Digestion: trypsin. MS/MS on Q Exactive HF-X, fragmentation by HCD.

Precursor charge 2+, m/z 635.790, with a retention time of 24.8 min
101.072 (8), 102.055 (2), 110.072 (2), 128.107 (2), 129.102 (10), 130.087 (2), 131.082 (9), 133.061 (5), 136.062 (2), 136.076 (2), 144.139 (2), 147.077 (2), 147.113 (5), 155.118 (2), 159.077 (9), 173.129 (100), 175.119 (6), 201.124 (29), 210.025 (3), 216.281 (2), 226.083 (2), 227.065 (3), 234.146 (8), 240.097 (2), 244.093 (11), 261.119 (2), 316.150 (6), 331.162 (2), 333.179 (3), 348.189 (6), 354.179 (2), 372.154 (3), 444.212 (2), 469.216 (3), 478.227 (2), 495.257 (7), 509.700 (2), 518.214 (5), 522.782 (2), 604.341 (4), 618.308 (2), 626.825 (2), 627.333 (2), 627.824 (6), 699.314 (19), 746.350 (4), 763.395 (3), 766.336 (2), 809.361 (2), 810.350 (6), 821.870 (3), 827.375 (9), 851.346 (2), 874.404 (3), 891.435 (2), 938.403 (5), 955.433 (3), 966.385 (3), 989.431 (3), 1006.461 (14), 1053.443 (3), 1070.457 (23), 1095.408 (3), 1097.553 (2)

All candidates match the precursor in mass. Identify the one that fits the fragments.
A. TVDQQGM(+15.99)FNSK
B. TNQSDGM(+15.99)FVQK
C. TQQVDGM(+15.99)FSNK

Option A.

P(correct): 0.99
Ion assignments:
imm Q 101.072
y1-H2O 129.102
y1-NH3 130.087
y1 147.113
a2 173.129
b2 201.124
y2 234.146
int DQ 244.093
b3 316.150
y3-NH3 331.162
y3 348.189
int DQQ 372.154
b4 444.212
y8-H2O(2+) 469.216
y8(2+) 478.227
y4 495.257
y6 699.314
y7-H2O 809.361
y7-NH3 810.350
y7 827.375
y8-CH4SO 891.435
y8-NH3 938.403
y8 955.433
y9-CH4SO 1006.461
y9-NH3 1053.443
y9 1070.457